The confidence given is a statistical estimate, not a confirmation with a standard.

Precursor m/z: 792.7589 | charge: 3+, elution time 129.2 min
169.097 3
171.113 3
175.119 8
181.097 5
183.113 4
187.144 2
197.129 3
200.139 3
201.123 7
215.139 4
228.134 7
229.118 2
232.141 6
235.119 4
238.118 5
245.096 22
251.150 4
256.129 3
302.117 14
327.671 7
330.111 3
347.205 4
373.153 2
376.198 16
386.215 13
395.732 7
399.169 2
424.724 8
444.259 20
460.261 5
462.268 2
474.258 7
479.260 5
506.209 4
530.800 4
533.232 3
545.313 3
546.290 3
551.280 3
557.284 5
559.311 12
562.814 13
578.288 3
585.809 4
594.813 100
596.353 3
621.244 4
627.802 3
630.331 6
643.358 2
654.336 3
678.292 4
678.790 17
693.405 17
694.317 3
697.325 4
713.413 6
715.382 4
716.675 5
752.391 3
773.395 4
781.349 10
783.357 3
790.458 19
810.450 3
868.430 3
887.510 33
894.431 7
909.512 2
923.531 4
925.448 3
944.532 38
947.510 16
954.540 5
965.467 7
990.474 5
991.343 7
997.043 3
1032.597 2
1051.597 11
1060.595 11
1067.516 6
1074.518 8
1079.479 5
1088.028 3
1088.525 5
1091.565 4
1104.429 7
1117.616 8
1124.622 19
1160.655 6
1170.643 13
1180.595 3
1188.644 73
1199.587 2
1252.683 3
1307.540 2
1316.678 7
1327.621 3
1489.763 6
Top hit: HPPPAGPPPVIGAPM(ox)GPPPPLPNR [0.99]
PTMs: oxidation on M15
Protein's organism: Drosophila melanogaster
Precursor neutral mass: 2375.255 Da
Order not shown by the fragments: H1-P2, P3-G6, P20-L21, P22-N23
Ions assigned: 594.813 [y11++], 1188.644 [b13], 944.532 [y9], 887.510 [y8], 245.096 [int PM(ox)], 444.259 [y8++], 790.458 [y7], 1124.622 [y11-CH4SO], 693.405 [y6], 947.510 [b10], 376.198 [b8++], 302.117 [int PM(ox)G], 1170.643 [b13-H2O], 562.814 [y11-CH4SO++], 386.215 [y3], 559.311 [b12++], 1060.595 [b11], 175.119 [y1], 1117.616 [b12], 424.724 [b9++], 327.671 [b7++], 474.258 [b10++], 1316.678 [y13], 395.732 [y7++], 1489.763 [b16], 1160.655 [a13], 630.331 [y12++], 557.284 [b6], 715.382 [y14++], 1091.565 [y10], 347.205 [y6++], 235.119 [b2], 530.800 [b11++], 596.353 [y5], 546.290 [y10++], 169.097 [int PA], 197.129 [int PV], 1252.683 [y13-CH4SO], 171.113 [int IG], 654.336 [b7], 373.153 [int GAPM(ox)], 399.169 [int PM(ox)GP], 1032.597 [a11], 643.358 [b14++]

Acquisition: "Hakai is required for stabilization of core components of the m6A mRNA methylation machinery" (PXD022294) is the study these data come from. Origin (species): Drosophila melanogaster. Sample details: strain: S2R+; material: cells; genotype: control knockdown (lacZ dsRNA). For digestion, trypsin was used. Fragmentation by HCD; spectra measured on Q Exactive Plus.